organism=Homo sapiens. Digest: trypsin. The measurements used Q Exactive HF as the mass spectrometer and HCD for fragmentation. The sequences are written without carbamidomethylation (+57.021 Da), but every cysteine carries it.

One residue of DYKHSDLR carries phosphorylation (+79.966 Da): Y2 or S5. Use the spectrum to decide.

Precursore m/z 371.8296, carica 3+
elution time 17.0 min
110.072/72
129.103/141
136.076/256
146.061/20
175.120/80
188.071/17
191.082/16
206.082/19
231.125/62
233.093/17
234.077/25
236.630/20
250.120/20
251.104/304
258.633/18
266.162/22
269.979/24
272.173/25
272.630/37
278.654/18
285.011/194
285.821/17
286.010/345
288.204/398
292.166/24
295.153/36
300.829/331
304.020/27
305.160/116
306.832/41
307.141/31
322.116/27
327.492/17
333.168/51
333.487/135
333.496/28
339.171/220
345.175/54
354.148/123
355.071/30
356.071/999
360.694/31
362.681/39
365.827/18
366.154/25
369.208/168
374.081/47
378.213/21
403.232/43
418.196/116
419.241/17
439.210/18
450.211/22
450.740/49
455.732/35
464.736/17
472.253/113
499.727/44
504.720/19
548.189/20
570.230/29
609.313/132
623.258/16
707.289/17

S5 accounts for b4++ at 272.630, y5++ at 354.148 and y6++ at 418.196, which Y2 cannot do. It sits on S5: DYKHS[Phospho]DLR.

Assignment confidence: 99%
Interpreted peaks: 110.07 H immonium | 136.08 Y immonium | 175.12 y1 | 236.63 y4-H3PO4++ | 251.10 a2 | 266.16 internal KH | 272.63 b4++ | 288.20 y2 | 292.17 internal YK | 305.16 y5-H3PO4++ | 307.14 b5-H3PO4++ | 333.49 y7+++ | 339.17 parent-H3PO4+++ | 354.15 y5++ | 365.83 parent-H2O+++ | 366.15 parent-NH3+++ | 369.21 y6-H3PO4++ | 403.23 y3 | 418.20 y6++ | 450.74 y7-H3PO4++ | 472.25 y4-H3PO4 | 499.73 y7++ | 548.19 internal KHS[Phospho]D | 570.23 y4 | 609.31 y5-H3PO4 | 707.29 y5